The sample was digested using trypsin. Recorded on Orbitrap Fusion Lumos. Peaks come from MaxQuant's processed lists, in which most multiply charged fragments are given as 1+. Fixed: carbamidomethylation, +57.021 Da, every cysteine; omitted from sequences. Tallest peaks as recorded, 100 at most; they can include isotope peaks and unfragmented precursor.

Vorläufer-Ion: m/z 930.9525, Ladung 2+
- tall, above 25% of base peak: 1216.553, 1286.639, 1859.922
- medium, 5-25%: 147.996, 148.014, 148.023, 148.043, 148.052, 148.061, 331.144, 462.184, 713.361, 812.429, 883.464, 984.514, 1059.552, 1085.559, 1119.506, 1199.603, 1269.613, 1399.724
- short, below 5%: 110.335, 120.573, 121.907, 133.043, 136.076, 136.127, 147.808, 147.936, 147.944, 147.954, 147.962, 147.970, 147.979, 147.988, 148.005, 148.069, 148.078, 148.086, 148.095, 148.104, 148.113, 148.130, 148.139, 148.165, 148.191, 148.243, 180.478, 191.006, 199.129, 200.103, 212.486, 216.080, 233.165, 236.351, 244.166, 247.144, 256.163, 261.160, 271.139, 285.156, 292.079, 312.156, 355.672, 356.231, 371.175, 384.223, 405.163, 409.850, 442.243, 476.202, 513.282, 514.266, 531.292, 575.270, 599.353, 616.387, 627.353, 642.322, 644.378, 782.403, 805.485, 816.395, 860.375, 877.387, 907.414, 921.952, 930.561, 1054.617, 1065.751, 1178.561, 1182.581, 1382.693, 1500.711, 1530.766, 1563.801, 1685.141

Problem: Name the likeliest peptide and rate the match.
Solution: AVCMLSNTTAVAEAWAR[Label:13C(6)15N(4)], probability 0.99

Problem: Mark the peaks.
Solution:
133.043  Imm-C(cam)
256.163  y(2)
331.144  b(3)
405.163  int. CML
442.243  y(3)
462.184  b(4)
513.282  y(4)
575.270  b(5)
642.322  y(5)
713.361  y(6)
812.429  y(7)
860.375  b(8)-NH3
877.387  b(8)
883.464  y(8)
921.952  precursor-H2O²⁺
984.514  y(9)
1085.559  y(10)
1182.581  y(11)-NH3
1199.603  y(11)
1269.613  y(12)-NH3
1286.639  y(12)
1382.693  y(13)-NH3
1399.724  y(13)
1530.766  y(14)

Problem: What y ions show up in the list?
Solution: y2, y3, y4, y5, y6, y7, y8, y9, y10, y11, y12, y13 and y14.

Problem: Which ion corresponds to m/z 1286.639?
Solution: The m/z 1286.639 peak is y(12), meaning the last 12 residues (SNTTAVAEAWAR), charge 1+.

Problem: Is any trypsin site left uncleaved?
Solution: It has none.